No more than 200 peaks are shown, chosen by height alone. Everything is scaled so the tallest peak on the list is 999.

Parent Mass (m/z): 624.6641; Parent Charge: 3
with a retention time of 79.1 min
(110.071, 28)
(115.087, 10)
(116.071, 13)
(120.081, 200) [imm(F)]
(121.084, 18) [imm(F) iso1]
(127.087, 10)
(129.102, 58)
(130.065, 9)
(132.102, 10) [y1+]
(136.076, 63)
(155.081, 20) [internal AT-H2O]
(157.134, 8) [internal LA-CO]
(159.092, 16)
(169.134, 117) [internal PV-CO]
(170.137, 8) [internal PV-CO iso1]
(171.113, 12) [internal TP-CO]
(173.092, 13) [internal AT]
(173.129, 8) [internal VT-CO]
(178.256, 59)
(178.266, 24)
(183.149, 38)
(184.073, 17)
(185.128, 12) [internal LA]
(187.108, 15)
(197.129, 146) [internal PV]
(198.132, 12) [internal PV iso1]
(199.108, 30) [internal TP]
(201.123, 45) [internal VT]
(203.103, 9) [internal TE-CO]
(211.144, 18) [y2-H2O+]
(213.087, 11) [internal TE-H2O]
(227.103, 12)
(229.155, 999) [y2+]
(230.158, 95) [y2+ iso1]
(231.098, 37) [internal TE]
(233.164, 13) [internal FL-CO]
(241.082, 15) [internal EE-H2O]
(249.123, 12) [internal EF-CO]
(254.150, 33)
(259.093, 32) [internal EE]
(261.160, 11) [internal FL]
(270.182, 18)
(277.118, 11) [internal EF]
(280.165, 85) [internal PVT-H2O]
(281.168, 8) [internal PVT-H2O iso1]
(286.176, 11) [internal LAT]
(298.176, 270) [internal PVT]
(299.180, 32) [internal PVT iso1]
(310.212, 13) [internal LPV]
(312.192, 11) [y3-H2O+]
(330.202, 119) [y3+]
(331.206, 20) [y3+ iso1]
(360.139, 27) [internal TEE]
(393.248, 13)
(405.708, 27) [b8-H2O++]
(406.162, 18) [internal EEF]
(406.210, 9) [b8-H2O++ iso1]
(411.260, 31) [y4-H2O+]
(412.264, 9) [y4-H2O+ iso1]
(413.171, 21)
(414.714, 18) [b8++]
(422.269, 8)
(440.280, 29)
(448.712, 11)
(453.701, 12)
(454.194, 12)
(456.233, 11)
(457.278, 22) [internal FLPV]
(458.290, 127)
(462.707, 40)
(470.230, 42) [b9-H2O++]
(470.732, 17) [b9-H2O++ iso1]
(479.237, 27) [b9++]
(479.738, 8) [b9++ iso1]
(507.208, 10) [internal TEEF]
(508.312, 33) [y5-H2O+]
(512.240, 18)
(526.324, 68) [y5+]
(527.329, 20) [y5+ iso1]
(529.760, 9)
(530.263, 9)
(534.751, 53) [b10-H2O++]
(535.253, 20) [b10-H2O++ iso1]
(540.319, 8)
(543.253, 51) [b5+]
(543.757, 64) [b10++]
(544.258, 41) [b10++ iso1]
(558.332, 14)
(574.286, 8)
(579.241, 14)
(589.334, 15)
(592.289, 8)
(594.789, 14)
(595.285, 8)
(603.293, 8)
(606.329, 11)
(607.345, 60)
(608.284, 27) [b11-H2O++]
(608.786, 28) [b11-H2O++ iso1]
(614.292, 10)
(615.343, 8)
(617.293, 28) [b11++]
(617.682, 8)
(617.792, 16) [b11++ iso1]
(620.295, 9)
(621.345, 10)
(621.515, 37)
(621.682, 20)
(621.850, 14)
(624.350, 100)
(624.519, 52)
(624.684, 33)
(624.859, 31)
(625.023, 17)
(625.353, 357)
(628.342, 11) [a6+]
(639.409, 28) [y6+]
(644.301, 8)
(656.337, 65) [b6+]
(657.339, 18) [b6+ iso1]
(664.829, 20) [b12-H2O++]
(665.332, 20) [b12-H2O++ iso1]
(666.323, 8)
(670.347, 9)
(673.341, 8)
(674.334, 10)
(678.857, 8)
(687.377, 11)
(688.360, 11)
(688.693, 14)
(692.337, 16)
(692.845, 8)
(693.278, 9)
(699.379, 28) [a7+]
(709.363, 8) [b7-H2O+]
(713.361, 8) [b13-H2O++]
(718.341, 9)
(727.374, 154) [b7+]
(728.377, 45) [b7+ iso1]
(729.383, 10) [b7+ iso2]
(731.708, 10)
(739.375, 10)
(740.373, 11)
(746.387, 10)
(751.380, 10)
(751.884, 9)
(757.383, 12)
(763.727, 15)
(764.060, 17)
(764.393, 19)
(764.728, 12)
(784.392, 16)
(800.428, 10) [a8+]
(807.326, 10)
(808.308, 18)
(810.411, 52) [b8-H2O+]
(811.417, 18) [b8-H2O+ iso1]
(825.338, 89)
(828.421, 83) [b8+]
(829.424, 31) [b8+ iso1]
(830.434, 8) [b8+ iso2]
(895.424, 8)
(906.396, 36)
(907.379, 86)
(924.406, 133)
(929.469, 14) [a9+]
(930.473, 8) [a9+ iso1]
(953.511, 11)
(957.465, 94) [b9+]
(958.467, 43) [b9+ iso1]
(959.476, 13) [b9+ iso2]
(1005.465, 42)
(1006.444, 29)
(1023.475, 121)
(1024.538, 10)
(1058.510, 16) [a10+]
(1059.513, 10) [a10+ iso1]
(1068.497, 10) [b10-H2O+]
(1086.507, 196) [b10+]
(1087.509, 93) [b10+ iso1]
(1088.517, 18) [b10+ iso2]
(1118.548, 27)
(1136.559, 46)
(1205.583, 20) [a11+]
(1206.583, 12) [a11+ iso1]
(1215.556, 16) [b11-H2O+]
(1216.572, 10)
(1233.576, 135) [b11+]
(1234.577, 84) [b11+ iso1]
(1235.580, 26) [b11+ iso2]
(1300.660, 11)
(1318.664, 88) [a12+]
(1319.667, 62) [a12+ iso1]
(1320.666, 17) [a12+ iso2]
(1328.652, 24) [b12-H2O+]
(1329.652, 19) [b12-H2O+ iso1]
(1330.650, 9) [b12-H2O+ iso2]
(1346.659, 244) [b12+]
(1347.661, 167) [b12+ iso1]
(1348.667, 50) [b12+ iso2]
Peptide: GERAELATEEFLPVTPI
Confidence: firm
Chemical formula: C84H134N20O28; Calculated mass: 1870.9676 Da; Matched intensity: 67%; Bonds covered: 11 of 16; Taxon: Homo sapiens; Observed mass: 1870.970 Da; Residues whose order the peaks leave open: G1-E5, P13-V14

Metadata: The analysed material came from Homo sapiens. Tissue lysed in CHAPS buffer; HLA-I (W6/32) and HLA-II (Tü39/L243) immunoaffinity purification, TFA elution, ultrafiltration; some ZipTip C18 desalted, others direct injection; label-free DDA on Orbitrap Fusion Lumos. Conditions of this sample: material: brain tumor tissue; clinical group: medulloblastoma; extract: HLA class II immunoprecipitation (Tü39 and L243). No protease was added before measurement. How were the spectra acquired? On Orbitrap Fusion Lumos, using HCD.